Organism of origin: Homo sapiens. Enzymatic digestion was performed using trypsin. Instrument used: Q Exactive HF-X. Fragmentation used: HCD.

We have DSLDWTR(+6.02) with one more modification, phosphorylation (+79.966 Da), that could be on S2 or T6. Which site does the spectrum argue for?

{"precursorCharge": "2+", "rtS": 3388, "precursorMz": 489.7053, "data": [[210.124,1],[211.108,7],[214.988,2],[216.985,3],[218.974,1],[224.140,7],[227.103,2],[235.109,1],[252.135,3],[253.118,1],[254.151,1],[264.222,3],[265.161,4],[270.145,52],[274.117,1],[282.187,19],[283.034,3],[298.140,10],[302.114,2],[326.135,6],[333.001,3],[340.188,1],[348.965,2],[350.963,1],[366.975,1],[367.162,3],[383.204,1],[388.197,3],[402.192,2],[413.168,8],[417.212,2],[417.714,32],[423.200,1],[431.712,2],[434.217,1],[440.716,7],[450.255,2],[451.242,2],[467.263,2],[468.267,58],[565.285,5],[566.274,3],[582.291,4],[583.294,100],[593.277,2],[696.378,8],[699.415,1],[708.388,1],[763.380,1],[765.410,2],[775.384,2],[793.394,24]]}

S2 accounts for y2 at 282.187, y3 at 468.267 and y4 at 583.294, which T6 cannot do. The site is S2: DS(+79.97)LDWTR(+6.02).

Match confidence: 99%
Peak labels: y2 +TR(+6.02) (282.187) | y3 +W (468.267) | y4 +D (583.294) | y5 +L (696.378) | b2 +DS(+79.97) (283.034) | y2-NH3 (265.161) | y3-H2O (450.255) | y3-NH3 (451.242) | y4-H2O (565.285) | y6-H3PO4²⁺ (383.204) | b3-H3PO4 (298.140) | b4-H3PO4 (413.168) | prec-H3PO4²⁺ (440.716) | internal-DW (302.114)